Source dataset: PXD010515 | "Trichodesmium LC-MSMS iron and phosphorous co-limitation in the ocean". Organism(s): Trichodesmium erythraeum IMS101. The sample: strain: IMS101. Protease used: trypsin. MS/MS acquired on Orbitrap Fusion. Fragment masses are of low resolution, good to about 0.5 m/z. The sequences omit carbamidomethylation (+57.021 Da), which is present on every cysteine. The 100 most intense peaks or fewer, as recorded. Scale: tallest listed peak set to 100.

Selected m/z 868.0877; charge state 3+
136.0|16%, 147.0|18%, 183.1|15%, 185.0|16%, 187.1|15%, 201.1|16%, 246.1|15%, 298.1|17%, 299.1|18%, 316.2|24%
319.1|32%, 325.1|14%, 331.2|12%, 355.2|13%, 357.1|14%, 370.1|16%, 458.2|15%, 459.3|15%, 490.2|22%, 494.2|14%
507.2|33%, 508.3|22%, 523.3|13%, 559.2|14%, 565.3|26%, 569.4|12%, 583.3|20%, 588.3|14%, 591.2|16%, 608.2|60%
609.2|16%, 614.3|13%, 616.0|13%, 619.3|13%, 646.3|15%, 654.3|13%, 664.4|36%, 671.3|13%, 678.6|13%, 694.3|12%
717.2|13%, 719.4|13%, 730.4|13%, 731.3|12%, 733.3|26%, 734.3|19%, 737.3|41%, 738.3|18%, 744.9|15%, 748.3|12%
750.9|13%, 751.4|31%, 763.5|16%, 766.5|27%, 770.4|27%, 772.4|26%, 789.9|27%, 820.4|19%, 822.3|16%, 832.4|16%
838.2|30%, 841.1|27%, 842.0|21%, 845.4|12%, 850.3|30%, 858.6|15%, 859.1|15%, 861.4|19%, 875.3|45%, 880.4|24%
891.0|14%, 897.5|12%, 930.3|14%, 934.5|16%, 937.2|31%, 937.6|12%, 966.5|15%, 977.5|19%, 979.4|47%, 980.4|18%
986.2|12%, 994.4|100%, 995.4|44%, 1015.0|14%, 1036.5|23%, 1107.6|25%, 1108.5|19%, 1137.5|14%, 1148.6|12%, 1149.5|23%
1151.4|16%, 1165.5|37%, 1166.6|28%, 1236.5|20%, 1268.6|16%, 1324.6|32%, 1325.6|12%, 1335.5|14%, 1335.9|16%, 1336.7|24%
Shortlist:
#1 VAHSIGVSVEGELGCLGSLETGMGDK | 99%
Precursor error: -0.1 ppm | Share of listed intensity explained: 42% | Backbone bonds with an ion: 16 of 25 | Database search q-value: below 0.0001 | Protein: Fructose-1,6-bisphosphate aldolase (Tery_4099, Q10XB7) | Residues: 131-156 | Protein's organism: Trichodesmium erythraeum | Measured neutral mass: 2601.241 Da | Order not shown by the fragments: V1-G6, V9-E10, G14-C15, G22-M23, G24-D25
Fragment ions:
* 147.0 = y1
* 319.1 = y3
* 507.2 = y5
* 565.3 = b6
* 583.3 = b12^2
* 608.2 = y6
* 609.2 = y6+i
* 646.3 = b7-H2O
* 664.4 = b7
* 719.4 = y14^2
* 733.3 = b8-H2O
* 737.3 = y7
* 738.3 = y7+i
* 748.3 = b15^2
* 751.4 = b8
* 832.4 = b9-H2O or y8-H2O
* 850.3 = y8
* 937.2 = y9
* 979.4 = b10
* 980.4 = b10+i
* 994.4 = y10
* 995.4 = y10+i
* 1036.5 = b11
* 1107.6 = y11
* 1108.5 = y11+i
* 1165.5 = b12
* 1166.6 = b12+i
* 1324.6 = y13
* 1325.6 = y13+i